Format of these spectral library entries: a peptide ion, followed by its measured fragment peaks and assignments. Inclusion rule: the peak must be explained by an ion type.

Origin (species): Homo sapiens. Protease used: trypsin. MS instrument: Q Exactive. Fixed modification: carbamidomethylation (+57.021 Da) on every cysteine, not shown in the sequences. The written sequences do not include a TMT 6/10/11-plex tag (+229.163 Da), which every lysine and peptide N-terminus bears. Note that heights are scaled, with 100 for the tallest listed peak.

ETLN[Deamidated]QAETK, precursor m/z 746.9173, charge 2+
230.170, 100% = cleaved tag; 244.092, 4% = N[Deamidated]Q internal
331.217, 17% = a1; 359.212, 32% = b1
376.275, 34% = y1; 432.264, 10% = a2
442.249, 4% = b2-H2O; 460.259, 30% = b2
477.322, 22% = y2; 545.348, 11% = a3
555.333, 3% = b3-H2O; 573.343, 17% = b3
606.364, 8% = y3; 670.357, 3% = b4-H2O
677.401, 16% = y4; 688.370, 62% = b4
787.448, 9% = y5-H2O; 788.434, 11% = y5-NH3
805.459, 26% = y5; 816.427, 9% = b5
887.468, 4% = b6; 903.455, 3% = y6-NH3
920.485, 17% = y6; 988.505, 2% = a7
1016.497, 3% = b7; 1033.561, 2% = y7
P(correct): 99%

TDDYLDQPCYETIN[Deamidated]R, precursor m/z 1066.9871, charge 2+
112.086, 12% = imm R-NH3; 136.075, 28% = imm Y
158.092, 16% = y1-NH3; 175.118, 100% = y1
229.117, 6% = LD internal; 230.095, 12% = PC-CO internal
230.169, 61% = cleaved tag; 258.090, 31% = PC internal
273.118, 20% = y2-NH3; 290.145, 67% = y2
303.222, 11% = a1; 331.216, 15% = b1
403.229, 9% = y3; 421.153, 9% = PCY internal
446.243, 27% = b2; 504.277, 8% = y4
550.195, 10% = PCYE internal; 561.271, 99% = b3
724.335, 31% = b4; 952.442, 48% = b6
1080.499, 18% = b7; 1081.504, 19% = b7 isotope
1164.500, 16% = y9-NH3
P(correct): 99%

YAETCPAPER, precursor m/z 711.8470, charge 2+
112.086, 6% = imm R-NH3; 133.043, 9% = imm C(cam)
136.076, 10% = imm Y; 158.092, 6% = y1-NH3
169.097, 4% = PA internal; 175.119, 35% = y1
199.107, 11% = PE-CO internal; 227.102, 17% = PE internal
230.170, 100% = cleaved tag; 262.085, 4% = TC internal
287.134, 8% = y2-NH3; 329.127, 5% = CPA internal
365.237, 11% = a1; 384.187, 31% = y3-NH3
393.232, 19% = b1; 401.213, 9% = y3
436.275, 4% = a2; 455.224, 4% = y4-NH3
464.270, 15% = b2; 552.276, 7% = y5-NH3
565.318, 4% = a3; 569.303, 12% = y5
593.312, 25% = b3; 666.366, 3% = a4
676.349, 5% = b4-H2O; 694.361, 15% = b4
729.336, 5% = y6; 826.394, 13% = a5
830.379, 14% = y7; 836.380, 4% = b5-H2O
854.392, 18% = b5; 959.426, 4% = y8
994.489, 3% = a7; 1022.485, 4% = b7
1030.457, 13% = y9
P(correct): 99%

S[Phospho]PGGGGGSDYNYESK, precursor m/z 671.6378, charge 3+
115.050, 3% = GG internal; 136.075, 100% = imm Y
230.170, 46% = cleaved tag; 250.118, 6% = YN-CO internal
278.113, 6% = YN internal; 376.275, 23% = y1
397.167, 26% = b1; 463.306, 62% = y2
510.286, 4% = b4-H3PO4; 551.242, 7% = b3
567.307, 5% = b5-H3PO4; 574.339, 8% = y3-H2O
592.349, 34% = y3; 608.262, 8% = b4
624.328, 5% = b6-H3PO4; 665.284, 8% = b5
681.350, 5% = b7-H3PO4; 722.305, 7% = b6
755.411, 13% = y4; 768.381, 3% = b8-H3PO4
779.326, 5% = b7; 848.349, 3% = b8-H2O
852.427, 3% = y5-NH3; 869.454, 4% = y5
883.408, 15% = b9-H3PO4; 981.384, 15% = b9
P(correct): 99%

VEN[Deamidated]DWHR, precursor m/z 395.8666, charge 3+
110.071, 66% = imm H; 112.087, 9% = imm R-NH3
156.593, 5% = y2(2+); 157.108, 6% = y1-H2O
158.092, 20% = y1-NH3; 159.092, 87% = imm W
175.119, 90% = y1; 230.170, 100% = cleaved tag
241.119, 11% = y3-NH3(2+); 294.167, 8% = y2-H2O
295.151, 9% = y2-NH3; 301.243, 29% = a1
312.177, 45% = y2; 324.145, 7% = WH internal
329.238, 35% = b1; 430.286, 8% = a2
458.281, 23% = b2; 498.256, 13% = y3
573.307, 21% = b3; 613.285, 4% = y4
688.334, 19% = b4
P(correct): 99%